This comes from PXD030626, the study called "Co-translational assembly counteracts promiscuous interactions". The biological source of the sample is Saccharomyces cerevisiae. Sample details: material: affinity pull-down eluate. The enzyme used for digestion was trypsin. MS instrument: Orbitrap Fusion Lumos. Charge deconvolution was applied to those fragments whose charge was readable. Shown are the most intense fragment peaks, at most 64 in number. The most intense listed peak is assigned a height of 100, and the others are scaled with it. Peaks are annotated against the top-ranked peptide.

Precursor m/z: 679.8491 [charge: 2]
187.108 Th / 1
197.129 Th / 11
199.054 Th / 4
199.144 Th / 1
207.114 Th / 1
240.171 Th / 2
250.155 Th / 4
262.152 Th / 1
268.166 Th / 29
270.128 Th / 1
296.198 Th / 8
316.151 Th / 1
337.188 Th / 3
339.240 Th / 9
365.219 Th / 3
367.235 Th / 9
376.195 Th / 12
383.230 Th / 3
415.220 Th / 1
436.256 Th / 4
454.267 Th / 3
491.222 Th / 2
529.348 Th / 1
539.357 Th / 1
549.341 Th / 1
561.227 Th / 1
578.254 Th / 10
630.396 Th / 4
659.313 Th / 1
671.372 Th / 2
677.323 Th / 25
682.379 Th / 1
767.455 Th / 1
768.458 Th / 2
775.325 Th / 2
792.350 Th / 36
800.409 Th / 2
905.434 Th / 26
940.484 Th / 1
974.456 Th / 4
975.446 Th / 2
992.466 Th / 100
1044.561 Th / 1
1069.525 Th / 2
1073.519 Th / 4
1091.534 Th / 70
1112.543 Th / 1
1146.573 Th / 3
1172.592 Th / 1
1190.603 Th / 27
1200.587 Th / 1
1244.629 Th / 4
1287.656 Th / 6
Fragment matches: 187.108 = int(VS); 197.129 = int(PV); 199.144 = int(VV); 240.171 = a3; 250.155 = b3-H2O; 262.152 = y2; 268.166 = b3; 296.198 = int(PVV); 316.151 = int(SID); 339.240 = a4; 367.235 = b4; 376.195 = y3; 383.230 = int(PVVS); 415.220 = int(VSID); 436.256 = b5-H2O; 454.267 = b5; 491.222 = y4; 549.341 = b6-H2O; 561.227 = y5-NH3; 578.254 = y5; 659.313 = y6-H2O; 677.323 = y6; 682.379 = b7; 775.325 = y7-NH3; 792.350 = y7; 905.434 = y8; 974.456 = y9-H2O; 975.446 = y9-NH3; 992.466 = y9; 1073.519 = y10-H2O; 1091.534 = y10; 1172.592 = y11-H2O; 1190.603 = y11; 1287.656 = y12
Best hit: APVVSIDVSDNSR (prob. 0.99)
Calculated mass: 1357.6838 Da
Precursor mass error: -0.1 ppm
Explained intensity: 92%
Cleavages seen: 11 of 12
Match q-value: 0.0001
Protein: Ribosome biogenesis protein YTM1 (YTM1, Q12024)
Neutral mass: 1357.684 Da